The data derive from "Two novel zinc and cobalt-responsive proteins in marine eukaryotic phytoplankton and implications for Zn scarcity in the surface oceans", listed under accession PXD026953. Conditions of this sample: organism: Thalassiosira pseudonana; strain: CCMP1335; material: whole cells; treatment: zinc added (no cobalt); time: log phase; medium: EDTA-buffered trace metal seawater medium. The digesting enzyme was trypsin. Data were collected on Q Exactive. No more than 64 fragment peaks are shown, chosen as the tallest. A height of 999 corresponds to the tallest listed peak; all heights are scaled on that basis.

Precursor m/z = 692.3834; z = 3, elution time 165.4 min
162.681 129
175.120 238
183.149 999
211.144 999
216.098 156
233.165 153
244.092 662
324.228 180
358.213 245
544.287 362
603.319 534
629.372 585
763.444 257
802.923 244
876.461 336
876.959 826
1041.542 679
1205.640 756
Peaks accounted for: y1+ +R = 175.120 | y11+ = 1205.640 | y11++ = 603.319 | y16++ = 802.923 | y17++ +F = 876.461 | b2+ +IP = 211.144 | b3+ +I = 324.228 | b6+ +FSA = 629.372 | a2+ = 183.149 | int NE-CO = 216.098 | int NE = 244.092 | int PIF = 358.213
Sequence: IPIFSAAGLPHNEVAAQIAR
Estimated confidence: highly likely, 90%
Mods: none
Intensity explained: 71%
Backbone bonds with an ion: 6 of 19
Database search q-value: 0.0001
Precursor neutral mass: 2074.128 Da
Residues the ladder does not order: I1-P2, S5-A6, A7-L9, P10-A19